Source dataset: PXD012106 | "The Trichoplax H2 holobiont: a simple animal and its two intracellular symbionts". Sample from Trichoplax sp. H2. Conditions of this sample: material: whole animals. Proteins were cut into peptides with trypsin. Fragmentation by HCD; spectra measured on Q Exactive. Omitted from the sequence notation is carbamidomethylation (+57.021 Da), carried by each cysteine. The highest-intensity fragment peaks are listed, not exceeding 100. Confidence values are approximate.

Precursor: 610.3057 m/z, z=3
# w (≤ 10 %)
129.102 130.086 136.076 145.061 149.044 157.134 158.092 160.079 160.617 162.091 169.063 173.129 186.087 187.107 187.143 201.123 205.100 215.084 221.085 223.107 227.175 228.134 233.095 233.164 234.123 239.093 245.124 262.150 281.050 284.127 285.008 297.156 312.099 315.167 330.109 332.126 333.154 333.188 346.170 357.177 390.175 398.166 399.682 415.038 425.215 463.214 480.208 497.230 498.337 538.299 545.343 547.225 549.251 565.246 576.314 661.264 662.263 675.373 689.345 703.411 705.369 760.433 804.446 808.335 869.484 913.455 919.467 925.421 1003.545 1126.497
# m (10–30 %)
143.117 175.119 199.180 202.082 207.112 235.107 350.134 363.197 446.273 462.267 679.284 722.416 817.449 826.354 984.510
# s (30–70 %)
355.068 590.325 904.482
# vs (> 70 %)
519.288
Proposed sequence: MTFGQNFVSGGLAGVTSR
Probability: 0.99
PTMs: none
Chemical formula: C79H125N23O25S
Theoretical neutral mass: 1827.8938 Da
Source protein: Solute carrier family 25 member 43 (TRIADDRAFT_36034, B3RW99)
Protein positions: 10-27
Observed mass: 1827.895 Da
Order not fixed by the main ion series: M1-T2, F3-Q5
Fragment assignments:
  145.06 internal-SG
  158.09 y1-NH3
  173.13 internal-VT-CO
  175.12 y1
  186.09 internal-GQ
  187.11 internal-VS
  201.12 internal-VT
  202.08 internal-SGG
  205.10 a2
  215.08 b2-H2O
  228.13 internal-GGL
  233.10 b2
  245.12 y2-NH3
  262.15 y2
  315.17 internal-SGGL
  333.15 internal-FGQ
  346.17 y3-NH3
  363.20 y3
  390.18 internal-QNF
  462.27 y4
  519.29 y5
  565.25 b5
  590.33 y6
  662.26 b6-NH3
  679.28 b6
  703.41 y7
  760.43 y8
  817.45 y9
  826.35 b7
  904.48 y10
  925.42 b8
  1003.55 y11
  1126.50 b11
Probably co-isolated: FSDFLALYSR (2+), giving b2 235.11, b3 350.13, y3 425.22, y4 538.30, y6 722.42, y7 869.48, y8 984.51